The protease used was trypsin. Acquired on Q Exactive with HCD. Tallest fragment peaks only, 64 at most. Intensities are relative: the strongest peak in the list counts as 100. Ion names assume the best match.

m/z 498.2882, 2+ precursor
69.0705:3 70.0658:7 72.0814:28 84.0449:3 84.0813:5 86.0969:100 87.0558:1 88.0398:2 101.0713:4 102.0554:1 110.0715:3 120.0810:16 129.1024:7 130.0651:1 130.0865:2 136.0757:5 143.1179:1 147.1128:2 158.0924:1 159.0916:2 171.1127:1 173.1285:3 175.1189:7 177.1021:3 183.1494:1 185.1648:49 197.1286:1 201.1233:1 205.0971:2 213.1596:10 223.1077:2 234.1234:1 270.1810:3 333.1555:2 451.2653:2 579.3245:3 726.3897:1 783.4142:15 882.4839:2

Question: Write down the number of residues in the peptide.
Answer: The peptide is 8 residues long.

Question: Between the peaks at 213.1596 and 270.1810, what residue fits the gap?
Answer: The interval measures 57.0214 and matches glycine (G), residue mass 57.0215.

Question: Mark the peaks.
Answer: {"y1 +R": 175.1189, "y3 +YL": 451.2653, "y4 +Q": 579.3245, "y5 +F": 726.3897, "y6 +G": 783.4142, "y7 +V": 882.4839, "b2 +IV": 213.1596, "b3 +G": 270.1810, "y1-NH3": 158.0924, "a2": 185.1648, "internal GF-CO": 177.1021, "internal GF": 205.0971, "internal GFQ": 333.1555, "V immonium": 72.0814, "Q-NH3 immonium": 84.0449, "L/I immonium": 86.0969, "Q immonium": 101.0713, "F immonium": 120.0810, "Y immonium": 136.0757}

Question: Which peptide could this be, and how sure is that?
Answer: IVGFQYLR (0.99)